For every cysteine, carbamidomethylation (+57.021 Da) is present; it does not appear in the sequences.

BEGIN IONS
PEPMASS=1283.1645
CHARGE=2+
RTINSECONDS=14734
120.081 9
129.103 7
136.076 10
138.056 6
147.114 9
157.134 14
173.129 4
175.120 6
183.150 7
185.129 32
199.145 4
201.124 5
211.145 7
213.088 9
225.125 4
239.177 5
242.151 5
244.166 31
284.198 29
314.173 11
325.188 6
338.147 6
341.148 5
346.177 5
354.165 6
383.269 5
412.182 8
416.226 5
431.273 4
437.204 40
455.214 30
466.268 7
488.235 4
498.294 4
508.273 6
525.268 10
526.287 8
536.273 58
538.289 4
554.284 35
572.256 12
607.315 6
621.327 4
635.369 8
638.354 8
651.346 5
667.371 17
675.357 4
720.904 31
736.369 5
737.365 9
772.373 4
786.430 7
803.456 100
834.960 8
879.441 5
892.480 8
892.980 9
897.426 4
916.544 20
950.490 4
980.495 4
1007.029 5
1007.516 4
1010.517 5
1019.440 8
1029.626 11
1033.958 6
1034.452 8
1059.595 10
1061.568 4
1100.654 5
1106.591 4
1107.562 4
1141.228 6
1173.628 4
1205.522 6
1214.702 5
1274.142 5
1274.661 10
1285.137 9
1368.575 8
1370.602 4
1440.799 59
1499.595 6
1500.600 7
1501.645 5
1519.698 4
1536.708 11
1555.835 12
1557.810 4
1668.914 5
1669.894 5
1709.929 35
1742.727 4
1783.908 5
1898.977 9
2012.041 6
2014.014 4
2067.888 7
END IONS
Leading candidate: (pyro)-QLETVLDDLDPENALLPAGFRQK
Posterior probability: 99%
Modifications: cyclisation to pyroglutamate on the N-terminus
Elemental formula: C114H181N29O38
Calculated monoisotopic mass: 2564.3122 Da
Error: +0.9 ppm
Matched intensity: 64%
Protein match: Tropomodulin-3 (TMOD3, Q9NYL9)
Organism: Homo sapiens
Observed mass: 2564.314 Da
Order taken from the database: Q1-L2, P11-E12, P17-A18, G19-F20, R21-Q22
Peaks accounted for: 120.081 -> imm. F, 129.103 -> y1-H2O, 147.114 -> y1, 157.134 -> internal AL-CO, 173.129 -> internal TV-CO, 183.150 -> internal LP-CO, 185.129 -> internal AL, 201.124 -> internal TV, 211.145 -> internal LP, 213.088 -> internal DP, 225.125 -> b2, 341.148 -> internal PEN, 354.165 -> b3, 412.182 -> internal PENA, 431.273 -> y3, 437.204 -> b4-H2O, 455.214 -> b4, 525.268 -> internal PENAL, 526.287 -> a5, 536.273 -> b5-H2O, 554.284 -> b5, 635.369 -> y5, 638.354 -> internal PENALL, 667.371 -> b6, 720.904 -> y13++, 786.430 -> y7-NH3, 803.456 -> y7, 834.960 -> y15++, 892.480 -> y16++, 892.980 -> y16++ isotope, 897.426 -> b8, 916.544 -> y8, 1010.517 -> b9, 1029.626 -> y9, 1100.654 -> y10, 1106.591 -> y20++, 1214.702 -> y11, 1274.142 -> precursor-H2O++, 1274.661 -> precursor-NH3++, 1440.799 -> y13, 1519.698 -> b14-NH3, 1536.708 -> b14, 1555.835 -> y14, 1668.914 -> y15, 1898.977 -> y17, 2012.041 -> y18

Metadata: The origin of the sample is Homo sapiens. Fragmented by HCD.